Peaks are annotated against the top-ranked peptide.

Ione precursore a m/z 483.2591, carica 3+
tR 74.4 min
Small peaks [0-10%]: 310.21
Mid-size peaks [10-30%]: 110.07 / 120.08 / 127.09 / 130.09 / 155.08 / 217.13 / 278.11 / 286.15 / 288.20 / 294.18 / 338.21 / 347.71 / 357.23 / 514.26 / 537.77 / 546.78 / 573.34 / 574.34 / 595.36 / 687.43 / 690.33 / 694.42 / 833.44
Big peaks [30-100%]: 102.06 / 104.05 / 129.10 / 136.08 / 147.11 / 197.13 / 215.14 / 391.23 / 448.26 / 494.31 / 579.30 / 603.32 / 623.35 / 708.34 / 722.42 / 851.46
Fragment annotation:
147.11  y1
294.18  y2
391.23  y3
448.26  y4
579.30  y5
708.34  y6
546.78  y9++
603.32  y10++
129.10  y1-H2O
130.09  y1-NH3
690.33  y6-H2O
537.77  y9-H2O++
338.21  b3-H2O
494.31  b4-H2O
623.35  b5-H2O
722.42  b6-H2O
851.46  b7-H2O
102.06  a1
215.14  a2
127.09  internal-GP-CO
155.08  internal-GP
286.15  internal-RE
514.26  internal-REVE
104.05  imm(M)
120.08  imm(F)
Likeliest peptide: ELIREVEMGPFK - 99%
Calculated monoisotopic mass: 1446.7541 Da
Precursor mass error: +1.0 ppm
Share of listed intensity explained: 78%
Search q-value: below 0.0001
Source protein: Cullin-associated NEDD8-dissociated protein 1 (Cand1, Q6ZQ38)
Location: 1061-1072
Protein's organism: Mus musculus

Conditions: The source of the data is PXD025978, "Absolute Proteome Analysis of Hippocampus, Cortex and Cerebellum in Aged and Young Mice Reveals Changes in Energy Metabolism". The sample originates from Mus musculus. Recorded for this sample: strain: C57BL/10J; extract: SDS lysate, MED FASP LysC and trypsin digest. The digestion used trypsin. The spectra come from Q Exactive HF, and fragmentation was by HCD.